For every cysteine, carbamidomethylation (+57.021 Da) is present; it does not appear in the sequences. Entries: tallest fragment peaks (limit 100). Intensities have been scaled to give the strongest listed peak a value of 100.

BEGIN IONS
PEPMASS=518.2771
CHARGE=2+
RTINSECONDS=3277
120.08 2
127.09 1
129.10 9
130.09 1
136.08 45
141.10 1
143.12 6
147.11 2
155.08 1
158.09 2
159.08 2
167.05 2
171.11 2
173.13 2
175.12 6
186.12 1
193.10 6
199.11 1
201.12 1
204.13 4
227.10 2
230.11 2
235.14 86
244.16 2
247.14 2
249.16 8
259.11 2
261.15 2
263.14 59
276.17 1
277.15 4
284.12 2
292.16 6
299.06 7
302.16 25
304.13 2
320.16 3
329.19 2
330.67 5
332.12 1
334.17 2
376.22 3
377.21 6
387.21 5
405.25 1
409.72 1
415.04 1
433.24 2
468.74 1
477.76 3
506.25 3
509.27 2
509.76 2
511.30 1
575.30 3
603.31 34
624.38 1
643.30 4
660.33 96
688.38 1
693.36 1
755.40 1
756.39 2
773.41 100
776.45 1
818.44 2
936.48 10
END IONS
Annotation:
175.12 y1
276.17 y2
377.21 y3
506.25 y4
603.31 y5
302.16 y5^2
660.33 y6
330.67 y6^2
773.41 y7
387.21 y7^2
936.48 y8
468.74 y8^2
263.14 b2
376.22 b3
433.24 b4
158.09 y1-NH3
643.30 y6-NH3
755.40 y7-H2O
756.39 y7-NH3
235.14 a2
405.25 a4
509.27 p-H2O^2
509.76 p-NH3^2
127.09 int. GP-CO
143.12 int. LG-CO
155.08 int. GP
171.11 int. LG
199.11 int. PE-CO
227.10 int. PE
249.16 int. YL-CO
277.15 int. YL
284.12 int. GPE
334.17 int. YLG
136.08 imm. Y
Plausible peptides:
1. VYLGPETTR | 0.99
Molecular formula: C46H74N12O15; Mass error: -0.0 ppm; Share of listed intensity explained: 87%; Cleavages seen: 8 of 8; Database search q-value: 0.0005; Observed mass: 1034.540 Da; Order not fixed by the main ion series: none

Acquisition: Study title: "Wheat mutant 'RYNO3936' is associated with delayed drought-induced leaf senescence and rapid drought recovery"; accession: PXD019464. Source species: Triticum aestivum. Experimental condition: material: leaf. For digestion, trypsin was used. The data come from Orbitrap Fusion.